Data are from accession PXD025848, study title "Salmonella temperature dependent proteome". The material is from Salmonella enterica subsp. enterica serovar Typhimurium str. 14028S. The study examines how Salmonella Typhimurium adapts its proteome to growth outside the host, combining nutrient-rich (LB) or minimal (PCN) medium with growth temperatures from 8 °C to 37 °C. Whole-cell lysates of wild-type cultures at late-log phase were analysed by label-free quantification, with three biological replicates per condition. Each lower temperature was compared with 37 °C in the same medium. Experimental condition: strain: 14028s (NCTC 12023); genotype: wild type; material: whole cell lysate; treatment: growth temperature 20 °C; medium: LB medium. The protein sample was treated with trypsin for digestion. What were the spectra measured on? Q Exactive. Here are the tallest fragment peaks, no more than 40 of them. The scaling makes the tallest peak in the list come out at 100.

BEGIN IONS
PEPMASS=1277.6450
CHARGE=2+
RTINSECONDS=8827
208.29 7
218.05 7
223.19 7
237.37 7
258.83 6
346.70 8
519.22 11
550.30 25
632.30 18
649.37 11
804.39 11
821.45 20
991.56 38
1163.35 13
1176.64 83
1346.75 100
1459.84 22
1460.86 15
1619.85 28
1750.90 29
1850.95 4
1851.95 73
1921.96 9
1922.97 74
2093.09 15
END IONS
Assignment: DAQFGLATMC(cam)IGLGQGIATVFERV
Chance of being right: 99%
Elemental formula: C112H180N30O34S2; Calculated mass: 2553.2720 Da; Precursor mass error: +1.4 ppm; Intensity explained: 87%; Bonds covered: 13 of 23; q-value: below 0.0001; Precursor neutral mass: 2553.275 Da
Peak assignments:
* 519.22 = b5
* 550.30 = y4
* 632.30 = b6
* 649.37 = y5
* 804.39 = b8
* 821.45 = y7
* 991.56 = y9
* 1176.64 = y11
* 1346.75 = y13
* 1459.84 = y14
* 1619.85 = y15
* 1750.90 = y16
* 1851.95 = y17
* 1922.97 = y18
* 2093.09 = y20